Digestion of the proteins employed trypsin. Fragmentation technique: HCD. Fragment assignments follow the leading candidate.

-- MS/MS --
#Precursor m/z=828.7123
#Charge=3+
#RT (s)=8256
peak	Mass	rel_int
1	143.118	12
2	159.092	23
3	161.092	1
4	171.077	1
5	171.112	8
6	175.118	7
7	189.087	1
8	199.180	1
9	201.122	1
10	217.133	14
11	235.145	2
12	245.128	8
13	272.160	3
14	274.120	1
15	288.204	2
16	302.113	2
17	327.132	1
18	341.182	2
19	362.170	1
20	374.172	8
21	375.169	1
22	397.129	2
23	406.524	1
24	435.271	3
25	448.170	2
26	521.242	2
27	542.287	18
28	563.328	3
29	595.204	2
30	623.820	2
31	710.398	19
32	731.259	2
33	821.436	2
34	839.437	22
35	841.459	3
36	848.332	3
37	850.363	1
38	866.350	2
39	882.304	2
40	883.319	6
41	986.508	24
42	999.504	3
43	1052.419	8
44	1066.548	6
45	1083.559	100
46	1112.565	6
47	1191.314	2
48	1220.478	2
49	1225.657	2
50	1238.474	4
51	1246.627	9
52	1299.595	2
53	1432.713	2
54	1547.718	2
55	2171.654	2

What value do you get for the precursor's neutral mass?
From (m/z − 1.00728) × 3 we get 2483.115 Da.

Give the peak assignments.
1083.559: y8, 986.508: y7, 159.092: immonium W, 839.437: y6, 710.398: y5, 542.287: y8^2+, 217.133: int. PF-CO, 143.118: a2, 1246.627: y9, 245.128: int. PF, 374.172: int. PFE, 1052.419: b11, 171.112: b2, 175.118: y1, 563.328: y4, 272.160: b3, 435.271: y3, 623.820: y9^2+, 1432.713: y10, 302.113: int. DW, 1547.718: y11, 341.182: b4-H2O, 521.242: int. PFEF, 288.204: y2, 866.350: b9, 1220.478: b12-H2O, 821.436: y6-H2O, 189.087: int. TS, 274.120: int. DW-CO, 171.077: int. TS-H2O, 201.122: int. VT, 161.092: int. TS-CO

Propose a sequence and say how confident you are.
AVTSSDGM(ox)TADWYPFEFQFLR
Confidence: 99%
Next best: none

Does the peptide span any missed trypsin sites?
Zero.

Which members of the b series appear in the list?
b2, b3, b9 and b11.

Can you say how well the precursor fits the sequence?
Error +1.9 ppm vs. calculated m/z 828.7107.